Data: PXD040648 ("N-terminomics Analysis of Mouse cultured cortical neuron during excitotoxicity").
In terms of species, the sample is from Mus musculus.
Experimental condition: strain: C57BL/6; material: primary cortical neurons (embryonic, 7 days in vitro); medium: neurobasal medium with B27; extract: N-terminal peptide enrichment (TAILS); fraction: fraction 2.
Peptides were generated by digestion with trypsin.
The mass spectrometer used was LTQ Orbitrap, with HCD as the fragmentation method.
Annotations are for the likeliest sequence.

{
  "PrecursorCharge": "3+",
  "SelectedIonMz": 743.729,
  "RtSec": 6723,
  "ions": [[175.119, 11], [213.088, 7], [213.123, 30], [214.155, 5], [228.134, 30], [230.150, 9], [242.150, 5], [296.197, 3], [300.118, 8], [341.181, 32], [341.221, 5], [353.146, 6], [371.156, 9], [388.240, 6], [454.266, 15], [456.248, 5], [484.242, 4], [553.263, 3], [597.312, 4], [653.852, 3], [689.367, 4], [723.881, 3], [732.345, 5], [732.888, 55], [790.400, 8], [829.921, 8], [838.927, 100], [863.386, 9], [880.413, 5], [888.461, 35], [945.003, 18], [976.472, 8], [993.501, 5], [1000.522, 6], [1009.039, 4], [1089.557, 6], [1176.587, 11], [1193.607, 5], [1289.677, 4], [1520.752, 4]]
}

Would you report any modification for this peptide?
Yes: acetylation on the N-terminus.

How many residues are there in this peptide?
20 amino acid residues.

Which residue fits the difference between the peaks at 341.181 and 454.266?
It works out to 113.085, which fits leucine or isoleucine (L/I) (residue mass 113.084).

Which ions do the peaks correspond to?
175.119 is y1 +R; 388.240 is y3 +GR; 880.413 is y7; 993.501 is y8 +L; 1193.607 is y10 +SL; 597.312 is y10++; 653.852 is y11++ +L; 689.367 is y12++ +A; 732.888 is y13++ +S; 790.400 is y14++ +D; 838.927 is y15++ +P; 888.461 is y16++ +V; 945.003 is y17++ +L; 1009.039 is y18++ +Q; 213.123 is b2 +(ac)-AV; 341.181 is b3 +Q; 454.266 is b4 +L; 732.345 is y6-NH3; 863.386 is y7-NH3; 976.472 is y8-NH3; 1089.557 is y9-NH3; 1176.587 is y10-NH3; 1289.677 is y11-NH3; 723.881 is y13-H2O++; 829.921 is y15-H2O++; 1000.522 is y18-NH3++; 213.088 is int(PD); 214.155 is int(QL-CO); 228.134 is int(VQ); 242.150 is int(QL); 300.118 is int(PDS); 341.221 is int(VQL); 371.156 is int(PDSA); 484.242 is int(PDSAL)

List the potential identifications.
(ac)-AVQLVPDSALSLLMMTEGRR, probability 99%

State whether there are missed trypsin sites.
1: after R19.